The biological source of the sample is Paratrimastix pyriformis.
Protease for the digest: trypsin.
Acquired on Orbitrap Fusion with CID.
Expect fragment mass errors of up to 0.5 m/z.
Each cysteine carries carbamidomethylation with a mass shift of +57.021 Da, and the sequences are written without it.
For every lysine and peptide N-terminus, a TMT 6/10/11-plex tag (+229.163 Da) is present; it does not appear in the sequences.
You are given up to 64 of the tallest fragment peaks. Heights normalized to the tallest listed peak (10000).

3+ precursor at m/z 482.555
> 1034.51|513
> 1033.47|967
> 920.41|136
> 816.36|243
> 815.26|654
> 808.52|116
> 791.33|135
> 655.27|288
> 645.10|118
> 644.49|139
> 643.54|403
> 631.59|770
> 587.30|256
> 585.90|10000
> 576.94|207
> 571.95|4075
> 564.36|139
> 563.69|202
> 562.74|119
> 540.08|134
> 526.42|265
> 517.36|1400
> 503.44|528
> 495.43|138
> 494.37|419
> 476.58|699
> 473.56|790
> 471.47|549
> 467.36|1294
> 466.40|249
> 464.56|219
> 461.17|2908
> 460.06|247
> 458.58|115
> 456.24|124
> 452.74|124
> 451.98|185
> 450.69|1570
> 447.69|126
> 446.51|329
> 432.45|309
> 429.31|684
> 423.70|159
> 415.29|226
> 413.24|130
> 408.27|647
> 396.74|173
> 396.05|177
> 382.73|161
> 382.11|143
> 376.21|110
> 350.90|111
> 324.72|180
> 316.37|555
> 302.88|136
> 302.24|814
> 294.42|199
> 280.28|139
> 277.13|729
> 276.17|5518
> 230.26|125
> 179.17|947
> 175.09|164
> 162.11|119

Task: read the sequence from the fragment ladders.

The precursor, m/z 482.555 with charge state 3+, has neutral mass 1444.643 Da.

y ions read from the C-terminal end; the starting point is water plus a proton (19.018):
y1 179.17: +160.15 = C(+57.02)
y2 276.17: +97.00 = P
y4 526.42: +250.25 = a mass that would fit H + L/I, or S + Y
y5 655.27: +128.85 = E
y6 815.26: +159.99 = C(+57.02)
MH+ exceeds the last y ion by 630.39, corresponding to a gap, not read here

b ladder, read from the N-terminal end, beginning with a proton (1.007):
b2 494.37: +493.36 = a mass that would fit T + Y, after taking off the terminal +229.16
b3 631.59: +137.22 = H
b? 1033.47: +401.88 = a gap, not read here
MH+ - H2O - last b ion: 394.17 = a gap, not read here

Between the cleavages of b 1033.47 and y 526.42, by the precursor mass: 113.23 = L/I
Between the cleavages of b 1033.47 and y 276.17, by the precursor mass: 137.02 = H

Together the steps give [gap 493.36]HCELHPC, with each open stretch written as its mass. Read L as L or I.

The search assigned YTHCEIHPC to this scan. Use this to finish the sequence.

493.36 Da is (tmt)-YT, whose residues add up to 493.274.
The whole peptide comes to 1444.643 Da, against 1444.643 measured.

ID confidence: confident, 99%
Assignments: {"y1": 179.17, "y2": 276.17, "b3 2+": 316.37, "y6 2+": 408.27, "b5 2+": 461.17, "a2": 466.40, "b2": 494.37, "b2 isotope": 495.43, "b6 2+": 517.36, "y4": 526.42, "b7-H2O 2+": 576.94, "b7 2+": 585.90, "b3": 631.59, "y5": 655.27, "y6": 815.26, "y6 isotope": 816.36, "b6": 1033.47, "b6 isotope": 1034.51}